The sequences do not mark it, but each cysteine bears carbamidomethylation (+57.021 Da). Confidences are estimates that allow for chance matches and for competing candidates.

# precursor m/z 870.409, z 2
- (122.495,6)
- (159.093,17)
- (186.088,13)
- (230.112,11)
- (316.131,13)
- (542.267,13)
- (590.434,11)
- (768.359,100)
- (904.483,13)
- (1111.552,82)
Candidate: GQWEQPFVPEYTMK [strong]
PTMs: none
Formula: C81H114N18O23S
Monoisotopic mass: 1738.8025 Da
Bonds covered: 4 of 13
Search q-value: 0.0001
Source protein: Leukocyte elastase inhibitor-like isoform X1 (LOC113497357, A0A7E5VWM7)
Species: Trichoplusia ni
Order taken from the database: G1-Q2, W3-Q5, P6-V8, P9-E10, Y11-K14
Matched peaks:
768.359: y6
1111.552: y9
159.093: immonium W
316.131: int WE
186.088: b2
542.267: y4

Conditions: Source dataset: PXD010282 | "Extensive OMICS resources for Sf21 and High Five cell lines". The study's record names Spodoptera frugiperda and Trichoplusia ni. Experimental condition: strain: High Five; material: cells; extract: tryptic peptides, high pH reversed-phase prefractionated; method: MaxQuant Andromeda peak list, HCD FTMS. Enzyme used for proteolysis: trypsin. Fragment m/z values are singly charged equivalents where a charge could be assigned, and as recorded otherwise.